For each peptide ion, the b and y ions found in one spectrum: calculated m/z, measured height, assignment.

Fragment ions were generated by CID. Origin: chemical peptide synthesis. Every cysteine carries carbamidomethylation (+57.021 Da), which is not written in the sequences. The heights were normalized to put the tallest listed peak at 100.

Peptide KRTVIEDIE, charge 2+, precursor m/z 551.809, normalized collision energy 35
243.163 | 5.0 "b4(2+)"
261.145 | 28.0 "y2"
285.203 | 4.0 "b2"
299.705 | 2.0 "b5(2+)"
364.227 | 10.0 "b6(2+)"
376.171 | 5.0 "y3"
386.251 | 4.0 "b3"
421.740 | 75.0 "b7(2+)"
478.282 | 100.0 "b8(2+)"
485.319 | 87.0 "b4"
487.761 | 14.0 "y8(2+)"
505.214 | 12.0 "y4"
598.404 | 24.0 "b5"
618.298 | 5.0 "y5"
717.367 | 5.0 "y6"
727.446 | 31.0 "b6"
818.414 | 2.0 "y7"
842.473 | 93.0 "b7"
955.557 | 18.0 "b8"
974.515 | 4.0 "y8"

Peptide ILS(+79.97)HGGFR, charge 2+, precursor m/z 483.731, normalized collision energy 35
175.119 | 4.0 "y1"
227.175 | 7.0 "b2"
287.148 | 8.0 "y5(2+)"
322.187 | 100.0 "y2"
323.141 | 1.0 "b6(2+)"
370.647 | 16.0 "y6(2+)"
379.209 | 3.0 "y3"
394.174 | 4.0 "b3"
396.676 | 1.0 "b7(2+)"
427.189 | 9.0 "y7(2+)"
436.230 | 27.0 "y4"
531.233 | 2.0 "b4"
573.289 | 11.0 "y5"
588.254 | 1.0 "b5"
645.276 | 1.0 "b6"
740.288 | 18.0 "y6"
792.344 | 2.0 "b7"

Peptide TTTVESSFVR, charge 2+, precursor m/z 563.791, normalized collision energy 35
175.119 | 9.1 "y1"
203.103 | 15.1 "b2"
274.187 | 6.1 "y2"
304.150 | 9.1 "b3"
403.219 | 12.1 "b4"
421.256 | 15.1 "y3"
462.743 | 27.3 "y8(2+)"
508.288 | 18.2 "y4"
513.267 | 3.0 "y9(2+)"
532.261 | 51.5 "b5"
595.320 | 45.5 "y5"
619.293 | 3.0 "b6"
706.325 | 6.1 "b7"
724.362 | 100.0 "y6"
823.431 | 33.3 "y7"
924.479 | 81.8 "y8"
952.462 | 6.1 "b9"

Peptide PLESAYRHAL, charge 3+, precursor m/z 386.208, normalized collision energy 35
132.102 | 11.0 "y1"
203.139 | 15.0 "y2"
211.144 | 18.0 "b2"
330.185 | 18.0 "y5(2+)"
340.198 | 9.0 "y3"
365.703 | 4.0 "y6(2+)"
409.214 | 24.0 "b7(2+)"
427.219 | 3.0 "b4"
473.741 | 100.0 "y8(2+)"
477.743 | 61.0 "b8(2+)"
496.299 | 5.0 "y4"
498.256 | 3.0 "b5"
513.262 | 50.0 "b9(2+)"
530.283 | 95.0 "y9(2+)"
659.362 | 6.0 "y5"
730.399 | 1.0 "y6"
817.432 | 7.0 "y7"

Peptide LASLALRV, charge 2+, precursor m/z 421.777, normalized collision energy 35
185.128 | 29.0 "b2"
272.160 | 3.0 "b3"
274.187 | 7.0 "y2"
329.716 | 4.0 "y6(2+)"
363.237 | 22.0 "b7(2+)"
385.245 | 4.0 "b4"
387.271 | 19.0 "y3"
456.282 | 10.0 "b5"
458.309 | 14.0 "y4"
569.366 | 4.0 "b6"
571.393 | 4.0 "y5"
658.425 | 100.0 "y6"
725.467 | 6.0 "b7"
729.462 | 2.0 "y7"

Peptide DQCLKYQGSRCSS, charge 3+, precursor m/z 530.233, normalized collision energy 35
244.093 | 61.5 "b2"
391.167 | 15.4 "y7(2+)"
404.123 | 38.5 "b3"
468.716 | 23.1 "b7(2+)"
509.214 | 15.4 "y4"
517.208 | 7.7 "b4"
536.746 | 38.5 "y9(2+)"
593.288 | 100.0 "y10(2+)"
596.246 | 15.4 "y5"
645.302 | 7.7 "b5"
653.267 | 100.0 "y6"
698.808 | 15.4 "b11(2+)"
742.324 | 69.2 "b12(2+)"
808.366 | 15.4 "b6"

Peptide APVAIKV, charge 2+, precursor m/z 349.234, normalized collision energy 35
118.086 | 5.0 "y1"
169.097 | 23.0 "b2"
246.181 | 8.0 "y2"
265.189 | 19.0 "y5(2+)"
268.166 | 18.0 "b3"
290.694 | 6.0 "b6(2+)"
313.715 | 100.0 "y6(2+)"
339.203 | 8.0 "b4"
359.265 | 10.0 "y3"
430.302 | 36.0 "y4"
452.287 | 13.0 "b5"
529.371 | 58.0 "y5"
580.382 | 14.0 "b6"
626.424 | 5.0 "y6"

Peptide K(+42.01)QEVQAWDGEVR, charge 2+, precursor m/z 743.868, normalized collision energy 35
274.187 | 14.0 "y2"
299.171 | 35.0 "b2"
403.230 | 3.0 "y3"
428.214 | 39.0 "b3"
460.251 | 42.0 "y4"
480.730 | 1.0 "y8(2+)"
527.282 | 42.0 "b4"
575.278 | 63.0 "y5"
655.341 | 26.0 "b5"
656.812 | 1.0 "b11(2+)"
658.815 | 2.0 "y11(2+)"
726.378 | 69.0 "b6"
761.358 | 65.0 "y6"
832.395 | 87.0 "y7"
912.457 | 26.0 "b7"
960.453 | 100.0 "y8"
1027.484 | 31.0 "b8"
1059.522 | 53.0 "y9"
1084.506 | 2.0 "b9"
1188.564 | 85.0 "y10"
1213.548 | 13.0 "b10"
1312.617 | 16.0 "b11"
1316.623 | 6.0 "y11"

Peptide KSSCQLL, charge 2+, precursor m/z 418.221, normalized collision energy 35
132.102 | 16.0 "y1"
216.134 | 42.0 "b2"
245.186 | 19.0 "y2"
296.131 | 8.0 "b5(2+)"
303.166 | 3.0 "b3"
352.673 | 46.0 "b6(2+)"
373.245 | 9.0 "y3"
463.197 | 7.0 "b4"
533.275 | 2.0 "y4"
591.255 | 23.0 "b5"
620.307 | 54.0 "y5"
704.340 | 100.0 "b6"

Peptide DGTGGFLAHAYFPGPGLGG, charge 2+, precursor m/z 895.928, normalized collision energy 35
400.219 | 10.0 "y5"
457.241 | 3.0 "y6"
536.764 | 2.0 "y11(2+)"
554.293 | 93.0 "y7"
701.362 | 35.0 "y8"
702.359 | 15.0 "y14(2+)"
744.849 | 1.0 "b15(2+)"
759.380 | 1.0 "y16(2+)"
773.360 | 4.0 "b16(2+)"
829.902 | 58.0 "b17(2+)"
838.415 | 2.0 "y18(2+)"
856.395 | 2.0 "b9"
858.412 | 17.0 "b18(2+)"
864.425 | 3.0 "y9"
927.432 | 2.0 "b10"
1072.521 | 5.0 "y11"
1090.495 | 35.0 "b11"
1143.558 | 2.0 "y12"
1237.564 | 100.0 "b12"
1256.642 | 1.0 "y13"
1334.616 | 2.0 "b13"
1391.638 | 5.0 "b14"